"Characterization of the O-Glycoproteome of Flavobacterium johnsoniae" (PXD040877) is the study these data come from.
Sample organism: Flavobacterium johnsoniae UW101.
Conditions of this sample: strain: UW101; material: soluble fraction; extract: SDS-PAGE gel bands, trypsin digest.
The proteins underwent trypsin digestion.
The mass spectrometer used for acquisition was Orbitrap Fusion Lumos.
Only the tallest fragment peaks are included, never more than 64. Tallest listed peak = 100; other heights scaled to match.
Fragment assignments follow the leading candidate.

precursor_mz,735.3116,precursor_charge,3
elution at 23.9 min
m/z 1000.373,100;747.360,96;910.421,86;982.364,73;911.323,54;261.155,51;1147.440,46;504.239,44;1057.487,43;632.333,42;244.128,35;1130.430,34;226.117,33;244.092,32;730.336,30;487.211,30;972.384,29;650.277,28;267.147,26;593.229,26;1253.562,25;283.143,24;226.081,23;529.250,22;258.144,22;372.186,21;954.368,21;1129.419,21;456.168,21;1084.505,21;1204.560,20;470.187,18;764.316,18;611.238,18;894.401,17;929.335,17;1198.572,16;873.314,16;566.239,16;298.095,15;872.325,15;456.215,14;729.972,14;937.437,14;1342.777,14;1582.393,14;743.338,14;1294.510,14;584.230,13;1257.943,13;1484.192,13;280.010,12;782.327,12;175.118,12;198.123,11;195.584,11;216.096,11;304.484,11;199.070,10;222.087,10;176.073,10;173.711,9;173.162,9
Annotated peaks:
ion	m/z
y2	261.155
y4	504.239
y5	632.333
y6	747.360
y7	910.421
y8	1057.487
y8^2	529.250
y9	1204.560
b2	244.092
b5	611.238
b7	872.325
b8	929.335
b9	1000.373
b10	1147.440
b11	1294.510
b16^2	972.384
y2-NH3	244.128
y3-H2O	372.186
y4-NH3	487.211
y6-NH3	730.336
b2-H2O	226.081
b4-H2O	456.168
b5-H2O	593.229
b8-H2O	911.323
b9-H2O	982.364
a2	216.096
internal HC[Carbamidomethyl]	298.095
ID: ENETHC[Carbamidomethyl]TGAFFYDKNENK [0.99]
Molecular formula: C94H134N26O34S
Precursor mass error: -6.7 ppm
Bond coverage: 11 of 17
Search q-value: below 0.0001
Organism: Flavobacterium johnsoniae
Residues whose order the peaks leave open: E1-N2, E3-H5, C6-T7, N15-E16, N17-K18